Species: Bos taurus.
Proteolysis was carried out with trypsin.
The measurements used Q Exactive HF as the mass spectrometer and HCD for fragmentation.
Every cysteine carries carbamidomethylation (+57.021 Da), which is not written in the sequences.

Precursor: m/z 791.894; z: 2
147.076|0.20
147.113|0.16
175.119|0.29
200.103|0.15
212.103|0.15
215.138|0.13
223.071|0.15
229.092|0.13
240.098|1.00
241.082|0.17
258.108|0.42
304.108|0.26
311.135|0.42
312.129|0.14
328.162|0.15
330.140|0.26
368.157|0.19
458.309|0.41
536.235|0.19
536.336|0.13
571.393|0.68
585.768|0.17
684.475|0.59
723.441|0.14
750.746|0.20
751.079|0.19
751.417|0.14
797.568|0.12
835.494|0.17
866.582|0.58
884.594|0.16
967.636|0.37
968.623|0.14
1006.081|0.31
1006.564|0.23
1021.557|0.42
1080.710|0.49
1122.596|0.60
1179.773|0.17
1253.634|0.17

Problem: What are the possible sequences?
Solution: GGNTMTGEAIDYLIK, probability 0.99

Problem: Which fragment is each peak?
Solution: 147.113 y1, 229.092 b3, 312.129 b4-18, 330.140 b4, 536.336 y4, 835.494 y7, 1021.557 y9, 1122.596 y10, 1253.634 y11